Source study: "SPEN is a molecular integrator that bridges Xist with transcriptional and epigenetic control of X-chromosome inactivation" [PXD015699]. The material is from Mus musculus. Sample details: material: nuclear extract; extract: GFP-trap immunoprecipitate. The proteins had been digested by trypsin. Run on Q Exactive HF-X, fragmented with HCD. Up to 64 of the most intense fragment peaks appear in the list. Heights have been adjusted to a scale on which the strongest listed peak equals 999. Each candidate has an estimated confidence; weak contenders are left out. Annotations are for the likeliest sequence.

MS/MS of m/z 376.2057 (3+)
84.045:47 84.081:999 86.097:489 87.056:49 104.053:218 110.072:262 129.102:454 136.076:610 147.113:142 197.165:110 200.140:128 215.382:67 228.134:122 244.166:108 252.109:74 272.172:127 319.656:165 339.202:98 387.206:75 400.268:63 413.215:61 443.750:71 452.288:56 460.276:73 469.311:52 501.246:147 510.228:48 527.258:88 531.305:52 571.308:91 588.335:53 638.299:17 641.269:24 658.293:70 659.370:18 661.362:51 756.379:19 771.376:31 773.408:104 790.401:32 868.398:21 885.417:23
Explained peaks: [(84.045, "immonium E-H2O"), (84.081, "immonium K-NH3"), (86.097, "immonium L/I"), (87.056, "immonium N"), (104.053, "immonium M"), (110.072, "immonium H"), (129.102, "y1-H2O"), (147.113, "y1"), (339.202, "b3-NH3"), (413.215, "y3"), (452.288, "b4-NH3"), (469.311, "b4"), (510.228, "y4-NH3"), (527.258, "y4"), (641.269, "y5-NH3"), (658.293, "y5"), (771.376, "y6"), (868.398, "y7-NH3"), (885.417, "y7")]
Peptide: KINIMNHEK
Probability: 0.99
Mods: none
Chemical formula: C48H83N15O14S
Monoisotopic mass: 1125.5965 Da
Backbone bonds with an ion: 6 of 8
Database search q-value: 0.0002
Residues whose order the peaks leave open: K1-I2, H7-E8